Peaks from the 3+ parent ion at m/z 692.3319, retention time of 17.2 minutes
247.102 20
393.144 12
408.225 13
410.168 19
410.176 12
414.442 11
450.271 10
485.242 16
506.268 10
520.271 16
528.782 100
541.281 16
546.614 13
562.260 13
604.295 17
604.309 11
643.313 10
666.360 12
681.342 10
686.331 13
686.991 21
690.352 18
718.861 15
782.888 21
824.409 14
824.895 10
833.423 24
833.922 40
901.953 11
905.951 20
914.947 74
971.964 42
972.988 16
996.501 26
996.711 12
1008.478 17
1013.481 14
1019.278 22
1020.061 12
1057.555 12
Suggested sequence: SKENMKLPQPPEGQTYNN
Certainty: good
PTMs: none
Elemental formula: C88H139N25O31S
Calculated monoisotopic mass: 2073.9790 Da
Share of listed intensity explained: 59%
Bonds covered: 7 of 17
Protein match: Ubiquitin-conjugating enzyme E2 variant 2 (Ube2v2, Q9D2M8)
Protein positions: 128-145
Species: Mus musculus
Identified fragments: y2 247.10; y3 410.17; b9 2+ 528.78; b12 2+ 690.35; b13 2+ 718.86; b14 2+ 782.89; b15 2+ 833.42; b16 2+ 914.95; b17 2+ 971.96; y3-NH3 393.14; b9-NH3 2+ 520.27; b12-H2O 2+ 681.34; b15-H2O 2+ 824.41; b15-NH3 2+ 824.90; b16-H2O 2+ 905.95; parent-H2O 3+ 686.33; b15 2+ M+1 833.92

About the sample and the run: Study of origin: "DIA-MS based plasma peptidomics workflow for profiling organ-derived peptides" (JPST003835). This one is from Mus musculus. Recorded for this sample: material: hippocampus; extract: endogenous peptide extract. Take into account that no protease digestion was applied to these peptides. Acquisition instrument: timsTOF HT.